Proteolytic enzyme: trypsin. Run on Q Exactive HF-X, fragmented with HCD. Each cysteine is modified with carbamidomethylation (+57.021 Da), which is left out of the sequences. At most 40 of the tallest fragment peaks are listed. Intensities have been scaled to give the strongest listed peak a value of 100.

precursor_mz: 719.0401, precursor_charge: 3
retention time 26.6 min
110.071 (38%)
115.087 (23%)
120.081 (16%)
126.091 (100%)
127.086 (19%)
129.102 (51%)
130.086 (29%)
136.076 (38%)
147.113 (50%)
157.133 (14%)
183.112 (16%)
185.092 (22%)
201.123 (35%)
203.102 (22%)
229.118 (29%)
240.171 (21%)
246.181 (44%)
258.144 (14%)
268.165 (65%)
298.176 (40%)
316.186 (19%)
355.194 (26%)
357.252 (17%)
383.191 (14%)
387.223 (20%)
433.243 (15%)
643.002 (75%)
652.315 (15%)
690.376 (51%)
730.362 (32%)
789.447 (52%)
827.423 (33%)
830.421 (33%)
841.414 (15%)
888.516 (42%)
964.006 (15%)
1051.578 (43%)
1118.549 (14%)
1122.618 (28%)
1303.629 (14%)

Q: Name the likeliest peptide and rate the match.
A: IDPK[Acetyl]SIGVGQYQHDLSEVK, 0.99

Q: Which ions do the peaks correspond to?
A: 110.071: immonium H, 126.091: immonium K(ac)-NH3, 129.102: y1-H2O, 130.086: y1-NH3, 136.076: immonium Y, 147.113: y1, 201.123: a2, 229.118: b2, 240.171: internal PK[Acetyl]-CO, 246.181: y2, 258.144: internal K[Acetyl]S, 268.165: internal PK[Acetyl], 298.176: a3, 383.191: internal DPK[Acetyl], 643.002: y17³⁺, 652.315: y11²⁺, 730.362: y13²⁺, 827.423: y7, 830.421: y15²⁺, 964.006: y17²⁺, 1118.549: y9, 1303.629: y11